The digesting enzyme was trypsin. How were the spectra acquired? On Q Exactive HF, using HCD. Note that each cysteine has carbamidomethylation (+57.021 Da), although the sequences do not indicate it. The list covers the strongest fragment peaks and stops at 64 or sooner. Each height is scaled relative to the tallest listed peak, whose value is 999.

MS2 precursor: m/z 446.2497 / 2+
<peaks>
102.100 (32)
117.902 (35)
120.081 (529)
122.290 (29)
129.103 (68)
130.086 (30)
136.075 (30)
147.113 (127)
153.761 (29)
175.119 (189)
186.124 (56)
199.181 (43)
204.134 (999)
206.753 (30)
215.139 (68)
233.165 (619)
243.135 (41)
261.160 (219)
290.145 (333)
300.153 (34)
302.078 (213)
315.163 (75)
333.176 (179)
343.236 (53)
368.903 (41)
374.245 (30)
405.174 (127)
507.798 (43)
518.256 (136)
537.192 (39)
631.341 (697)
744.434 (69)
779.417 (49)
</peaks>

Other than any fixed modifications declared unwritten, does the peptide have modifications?
No, none to report.

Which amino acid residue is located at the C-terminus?
Arginine (R)

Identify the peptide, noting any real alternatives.
FIILDDR 0.99

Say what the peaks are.
120.08: imm. F
175.12: y1
233.17: a2
261.16: b2
290.15: y2
374.25: b3
405.17: y3
518.26: y4
631.34: y5

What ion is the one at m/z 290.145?
The ion at m/z 290.145 is y2, corresponding to the last 2 residues (DR), charge 1+.

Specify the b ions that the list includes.
b2 and b3.

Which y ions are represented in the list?
y1, y2, y3, y4 and y5.